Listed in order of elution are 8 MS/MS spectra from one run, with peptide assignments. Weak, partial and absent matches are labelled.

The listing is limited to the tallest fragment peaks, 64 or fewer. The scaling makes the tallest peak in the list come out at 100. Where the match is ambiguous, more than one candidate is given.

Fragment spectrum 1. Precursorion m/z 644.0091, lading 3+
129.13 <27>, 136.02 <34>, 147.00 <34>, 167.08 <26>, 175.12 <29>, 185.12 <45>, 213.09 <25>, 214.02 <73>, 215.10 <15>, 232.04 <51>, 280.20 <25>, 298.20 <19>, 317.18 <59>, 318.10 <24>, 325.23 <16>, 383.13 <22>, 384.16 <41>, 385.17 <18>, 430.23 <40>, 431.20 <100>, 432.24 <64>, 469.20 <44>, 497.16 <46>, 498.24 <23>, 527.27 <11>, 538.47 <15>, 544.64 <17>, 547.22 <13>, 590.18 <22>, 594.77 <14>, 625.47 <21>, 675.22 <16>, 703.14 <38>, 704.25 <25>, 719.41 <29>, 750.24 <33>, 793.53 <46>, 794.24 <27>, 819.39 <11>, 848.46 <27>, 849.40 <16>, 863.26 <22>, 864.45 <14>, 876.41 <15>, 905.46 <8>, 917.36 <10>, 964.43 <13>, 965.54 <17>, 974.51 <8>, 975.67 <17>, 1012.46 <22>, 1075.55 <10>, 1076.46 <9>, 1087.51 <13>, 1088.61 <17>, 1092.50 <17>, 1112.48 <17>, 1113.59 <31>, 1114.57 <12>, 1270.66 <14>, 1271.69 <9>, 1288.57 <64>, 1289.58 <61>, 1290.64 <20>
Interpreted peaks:
* 147.00 = y1
* 175.12 = b2
* 214.02 = b3-H2O
* 232.04 = b3
* 430.23 = y12^3+
* 497.16 = y14^3+
* 547.22 = y10^2+
* 625.47 = b13-H2O^2+
* 750.24 = y7
* 793.53 = y15^2+
* 819.39 = b17-H2O^2+
* 863.26 = y8
* 864.45 = y8 iso1
* 964.43 = y9
* 1092.50 = y10
* 1288.57 = y12
* 1289.58 = y12 iso1
Top candidate: SSGLPSIPVQTISSEDGKK (secure)
Theoretical neutral mass: 1929.0055 Da | Error: -0.0 ppm | Intensity explained: 34% | Cleavages seen: 10 of 18 | Protein: Transferrin receptor protein 1 (tfrc.L, A0A1L8G9X7) | Protein positions: 336-354

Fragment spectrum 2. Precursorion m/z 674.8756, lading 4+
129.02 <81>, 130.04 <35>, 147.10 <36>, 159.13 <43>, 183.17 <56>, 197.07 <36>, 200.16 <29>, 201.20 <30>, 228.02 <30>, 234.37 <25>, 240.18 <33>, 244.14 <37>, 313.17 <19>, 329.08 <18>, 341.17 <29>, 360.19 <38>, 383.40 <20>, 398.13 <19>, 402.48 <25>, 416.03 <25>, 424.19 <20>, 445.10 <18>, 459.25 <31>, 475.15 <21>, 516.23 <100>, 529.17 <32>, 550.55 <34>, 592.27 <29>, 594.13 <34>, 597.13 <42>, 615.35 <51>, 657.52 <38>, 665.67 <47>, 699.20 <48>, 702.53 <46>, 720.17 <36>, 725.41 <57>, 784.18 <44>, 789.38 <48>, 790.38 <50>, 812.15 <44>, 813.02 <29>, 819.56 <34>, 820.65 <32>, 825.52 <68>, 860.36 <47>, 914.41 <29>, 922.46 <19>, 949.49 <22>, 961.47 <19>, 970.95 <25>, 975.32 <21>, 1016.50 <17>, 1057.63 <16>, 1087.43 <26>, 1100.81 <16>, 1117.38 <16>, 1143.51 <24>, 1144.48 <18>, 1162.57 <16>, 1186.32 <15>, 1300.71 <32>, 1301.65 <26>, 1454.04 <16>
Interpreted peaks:
* 244.14 = b2
* 360.19 = y3
* 445.10 = b8^2+
* 459.25 = y4
* 516.23 = y5
* 615.35 = y6
* 665.67 = b20^3+
* 699.20 = y15^2+ or b13^2+
* 702.53 = y7
* 789.38 = y8
* 860.36 = y9
* 1143.51 = y12
* 1144.48 = y12 iso1
* 1300.71 = b12
* 1301.65 = b12 iso1
Top candidate: KDKYSLPGNLLAPGVSPVASSVGVGQR (secure)
Theoretical neutral mass: 2695.4657 Da | Error: +2.8 ppm | Intensity explained: 29% | Cleavages seen: 11 of 26 | Protein: Transcription factor Sox-3-A (sox3-a, P55863) | Protein positions: 121-147

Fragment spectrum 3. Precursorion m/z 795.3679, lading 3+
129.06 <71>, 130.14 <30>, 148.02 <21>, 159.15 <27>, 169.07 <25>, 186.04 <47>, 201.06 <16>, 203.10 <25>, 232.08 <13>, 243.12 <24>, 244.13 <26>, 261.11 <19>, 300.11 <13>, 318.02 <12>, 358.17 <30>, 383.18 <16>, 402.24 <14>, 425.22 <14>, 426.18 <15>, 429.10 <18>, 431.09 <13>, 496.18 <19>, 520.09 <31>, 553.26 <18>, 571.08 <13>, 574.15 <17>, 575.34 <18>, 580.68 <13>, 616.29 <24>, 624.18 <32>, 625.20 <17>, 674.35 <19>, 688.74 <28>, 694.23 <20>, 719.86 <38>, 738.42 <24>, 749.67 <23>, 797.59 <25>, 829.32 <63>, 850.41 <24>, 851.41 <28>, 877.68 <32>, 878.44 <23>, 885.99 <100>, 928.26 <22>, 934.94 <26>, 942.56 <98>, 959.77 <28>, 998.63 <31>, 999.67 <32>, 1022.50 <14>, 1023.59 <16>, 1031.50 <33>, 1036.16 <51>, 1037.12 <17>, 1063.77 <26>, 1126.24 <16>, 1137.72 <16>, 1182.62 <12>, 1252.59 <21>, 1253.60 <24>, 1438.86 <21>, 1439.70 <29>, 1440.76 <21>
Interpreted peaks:
* 129.06 = b2
* 159.15 = imm(W)
* 186.04 = b3
* 244.13 = y2-H2O
* 383.18 = b5-H2O
* 425.22 = y3
* 496.18 = y4
* 624.18 = y5 or b12^2+
* 719.86 = y12^2+
* 850.41 = y7
* 877.68 = y15^2+
* 928.26 = b10-H2O
* 934.94 = y16^2+
* 1022.50 = y9
* 1036.16 = y18^2+
* 1137.72 = y10
* 1252.59 = y11
* 1438.86 = y12
Top candidate: GAGQSDDSDIWDDTALIKAYDK (secure)
Theoretical neutral mass: 2383.0816 Da | Error: +0.1 ppm | Intensity explained: 31% | Cleavages seen: 12 of 21

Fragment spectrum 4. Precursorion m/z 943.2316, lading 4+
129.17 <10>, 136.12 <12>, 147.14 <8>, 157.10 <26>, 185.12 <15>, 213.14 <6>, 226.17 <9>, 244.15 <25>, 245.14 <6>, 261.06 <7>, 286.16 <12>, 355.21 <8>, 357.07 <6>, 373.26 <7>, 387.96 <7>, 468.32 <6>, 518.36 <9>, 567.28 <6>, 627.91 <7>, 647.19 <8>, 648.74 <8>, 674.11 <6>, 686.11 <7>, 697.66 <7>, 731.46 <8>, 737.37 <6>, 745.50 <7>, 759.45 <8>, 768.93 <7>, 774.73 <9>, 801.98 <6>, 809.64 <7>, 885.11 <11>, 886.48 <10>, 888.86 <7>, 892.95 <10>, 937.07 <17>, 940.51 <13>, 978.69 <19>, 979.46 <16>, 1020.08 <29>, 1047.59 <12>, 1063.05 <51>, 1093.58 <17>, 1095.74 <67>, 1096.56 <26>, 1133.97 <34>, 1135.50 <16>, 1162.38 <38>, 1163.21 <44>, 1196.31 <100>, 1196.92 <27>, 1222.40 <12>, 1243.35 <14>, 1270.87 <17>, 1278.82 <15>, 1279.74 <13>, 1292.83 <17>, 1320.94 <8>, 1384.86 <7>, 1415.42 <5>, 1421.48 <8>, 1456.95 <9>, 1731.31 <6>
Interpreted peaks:
* 129.17 = y1-H2O
* 147.14 = y1
* 157.10 = a2
* 185.12 = b2
* 244.15 = y2-NH3
* 261.06 = y2
* 286.16 = b3
* 355.21 = b4-H2O
* 357.07 = y3-NH3
* 468.32 = b5-H2O
* 518.36 = y5
* 567.28 = b6-H2O
* 745.50 = y7
* 978.69 = y17^2+
* 1093.58 = y19^2+
* 1095.74 = y28^3+
* 1162.38 = y30^3+
* 1196.31 = y31^3+
* 1222.40 = y21^2+
* 1270.87 = y22-H2O^2+
* 1320.94 = b23^2+
* 1384.86 = b24^2+
* 1415.42 = y24^2+
Top candidate: ALTSLVEQVRDDQEMVGEQRLELQEQVQSGLNK (secure)
Theoretical neutral mass: 3768.8952 Da | Error: +0.5 ppm | Intensity explained: 44% | Cleavages seen: 13 of 32

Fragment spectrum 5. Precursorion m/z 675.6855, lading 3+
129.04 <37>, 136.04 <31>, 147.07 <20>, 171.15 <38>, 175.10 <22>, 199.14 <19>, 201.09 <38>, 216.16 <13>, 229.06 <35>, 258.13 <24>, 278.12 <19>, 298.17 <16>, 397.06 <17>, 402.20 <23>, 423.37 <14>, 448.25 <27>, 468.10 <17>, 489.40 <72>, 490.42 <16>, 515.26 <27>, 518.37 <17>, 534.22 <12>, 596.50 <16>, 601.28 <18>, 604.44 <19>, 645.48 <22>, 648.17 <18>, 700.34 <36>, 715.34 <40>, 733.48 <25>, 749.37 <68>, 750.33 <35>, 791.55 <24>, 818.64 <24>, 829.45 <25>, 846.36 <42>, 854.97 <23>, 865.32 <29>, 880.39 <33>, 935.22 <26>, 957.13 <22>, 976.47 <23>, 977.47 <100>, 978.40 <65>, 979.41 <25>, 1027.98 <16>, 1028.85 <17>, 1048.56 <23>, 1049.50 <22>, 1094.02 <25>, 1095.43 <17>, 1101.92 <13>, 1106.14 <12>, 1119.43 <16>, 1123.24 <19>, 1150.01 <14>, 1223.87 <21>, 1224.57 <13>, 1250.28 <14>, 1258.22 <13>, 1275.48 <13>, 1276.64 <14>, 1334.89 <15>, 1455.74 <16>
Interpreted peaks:
* 129.04 = y1-H2O
* 136.04 = imm(Y)
* 147.07 = y1
* 171.15 = a2
* 199.14 = b2
* 258.13 = a3
* 278.12 = y2
* 448.25 = y4
* 489.40 = y9^2+ or b9^2+
* 749.37 = y7
* 750.33 = y7 iso1
* 846.36 = b8-H2O
* 880.39 = y8
* 977.47 = y9 or b9
* 1048.56 = b10 or y10
* 1276.64 = b12
Top candidate: VVSQYSSLLAPMSVDAVMK (probable)
Theoretical neutral mass: 2024.0322 Da | Error: +1.2 ppm | Intensity explained: 37% | Cleavages seen: 6 of 18

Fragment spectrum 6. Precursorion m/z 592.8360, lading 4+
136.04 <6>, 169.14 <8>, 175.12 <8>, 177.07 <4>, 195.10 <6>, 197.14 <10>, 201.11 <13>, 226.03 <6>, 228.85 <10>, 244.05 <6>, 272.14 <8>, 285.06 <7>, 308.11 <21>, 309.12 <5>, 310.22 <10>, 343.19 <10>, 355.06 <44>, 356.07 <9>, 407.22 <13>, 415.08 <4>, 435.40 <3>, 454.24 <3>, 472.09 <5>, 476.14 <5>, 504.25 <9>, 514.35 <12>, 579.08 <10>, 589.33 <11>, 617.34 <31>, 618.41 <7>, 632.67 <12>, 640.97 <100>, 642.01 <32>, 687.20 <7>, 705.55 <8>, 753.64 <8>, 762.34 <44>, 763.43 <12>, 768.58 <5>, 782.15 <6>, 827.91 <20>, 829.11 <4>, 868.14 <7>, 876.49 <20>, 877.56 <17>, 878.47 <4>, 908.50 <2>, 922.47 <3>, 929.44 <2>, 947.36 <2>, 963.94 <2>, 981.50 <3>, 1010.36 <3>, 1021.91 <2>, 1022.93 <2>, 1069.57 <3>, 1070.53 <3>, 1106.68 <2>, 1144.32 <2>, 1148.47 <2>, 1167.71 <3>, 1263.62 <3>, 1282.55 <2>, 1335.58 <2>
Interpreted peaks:
* 244.05 = y2
* 343.19 = b3
* 454.24 = b4-H2O
* 472.09 = b4
* 476.14 = y12^3+
* 617.34 = y5
* 618.41 = y5 iso1
* 632.67 = b11-H2O^2+
* 640.97 = b11^2+
* 705.55 = b12^2+
* 762.34 = b13^2+
* 876.49 = b15^2+
* 1069.57 = y9-H2O
* 1070.53 = y9-NH3
* 1263.62 = b11-H2O
Top candidate: IQTEIQTEIQPKIKTEMLPK (favoured)

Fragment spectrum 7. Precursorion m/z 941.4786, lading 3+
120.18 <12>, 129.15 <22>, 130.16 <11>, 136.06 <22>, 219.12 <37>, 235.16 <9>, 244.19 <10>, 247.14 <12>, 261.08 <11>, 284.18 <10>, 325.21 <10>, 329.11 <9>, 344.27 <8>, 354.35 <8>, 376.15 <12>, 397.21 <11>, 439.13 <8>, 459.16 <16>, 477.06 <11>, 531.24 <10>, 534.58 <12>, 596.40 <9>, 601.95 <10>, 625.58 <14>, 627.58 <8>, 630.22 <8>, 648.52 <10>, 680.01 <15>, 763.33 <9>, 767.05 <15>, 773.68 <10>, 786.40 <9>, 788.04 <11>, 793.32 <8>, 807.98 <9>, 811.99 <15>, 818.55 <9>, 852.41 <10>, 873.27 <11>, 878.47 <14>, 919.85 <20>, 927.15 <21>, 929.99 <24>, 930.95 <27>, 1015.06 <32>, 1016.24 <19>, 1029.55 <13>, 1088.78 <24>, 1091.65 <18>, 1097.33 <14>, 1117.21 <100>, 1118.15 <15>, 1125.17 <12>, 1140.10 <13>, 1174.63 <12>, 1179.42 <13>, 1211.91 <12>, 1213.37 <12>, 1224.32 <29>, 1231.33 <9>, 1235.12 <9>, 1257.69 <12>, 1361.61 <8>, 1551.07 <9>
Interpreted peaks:
* 120.18 = imm(F)
* 129.15 = y1-H2O
* 136.06 = imm(Y)
* 219.12 = a2
* 247.14 = b2
* 376.15 = b3
* 397.21 = y3
* 459.16 = b4-H2O
* 477.06 = b4
* 630.22 = b6-NH3
* 929.99 = y16^2+
* 1015.06 = y18^2+
* 1088.78 = y19^2+
* 1117.21 = y20^2+
* 1224.32 = y22^2+
Top candidate: DMETIGFAVYEVPREFLGQSGVHLK (probable)
Theoretical neutral mass: 2821.4109 Da | Error: +1.1 ppm | Intensity explained: 39% | Cleavages seen: 8 of 24

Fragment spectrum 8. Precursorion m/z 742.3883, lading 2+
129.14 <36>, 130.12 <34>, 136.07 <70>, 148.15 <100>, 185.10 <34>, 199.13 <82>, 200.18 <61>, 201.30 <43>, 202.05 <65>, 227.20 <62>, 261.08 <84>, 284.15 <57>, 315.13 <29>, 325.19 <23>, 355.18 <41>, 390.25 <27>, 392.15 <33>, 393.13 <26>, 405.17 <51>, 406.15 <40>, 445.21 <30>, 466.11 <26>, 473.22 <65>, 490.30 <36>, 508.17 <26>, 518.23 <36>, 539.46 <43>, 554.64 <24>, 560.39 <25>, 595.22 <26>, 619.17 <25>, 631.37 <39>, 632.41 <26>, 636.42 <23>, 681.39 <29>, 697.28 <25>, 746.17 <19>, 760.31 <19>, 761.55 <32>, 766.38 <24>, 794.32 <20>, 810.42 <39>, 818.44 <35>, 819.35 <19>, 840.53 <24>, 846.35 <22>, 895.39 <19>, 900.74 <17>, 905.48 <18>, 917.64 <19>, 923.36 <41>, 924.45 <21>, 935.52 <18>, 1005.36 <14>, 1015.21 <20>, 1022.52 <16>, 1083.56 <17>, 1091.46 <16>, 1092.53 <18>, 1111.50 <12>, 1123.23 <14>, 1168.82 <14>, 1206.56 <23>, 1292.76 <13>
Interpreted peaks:
* 136.07 = imm(Y)
* 148.15 = y1
* 199.13 = a2
* 227.20 = b2
* 261.08 = y2
* 284.15 = b3
* 355.18 = b4
* 490.30 = a5
* 518.23 = b5
* 631.37 = b6
* 766.38 = a7
* 794.32 = b7
* 905.48 = b8-H2O
* 923.36 = b8
* 924.45 = b8 iso1
* 1022.52 = b9
* 1091.46 = b10-H2O
* 1111.50 = y9-H2O
* 1206.56 = b11-NH3
Top candidate: LLGAYLYEVSNLE (secure)
Theoretical neutral mass: 1482.7606 Da | Error: +1.0 ppm | Intensity explained: 38% | Cleavages seen: 10 of 12

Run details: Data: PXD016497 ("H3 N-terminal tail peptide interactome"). Sample origin: Xenopus laevis. Recorded for this sample: material: egg extract; extract: biotinylated H3.3 N-terminal tail peptide pull-down, streptavidin beads. Protein digestion was performed with trypsin. Peptides were fragmented with HCD and the spectra were recorded on Orbitrap Fusion. Fragment m/z values are accurate only to about 0.5.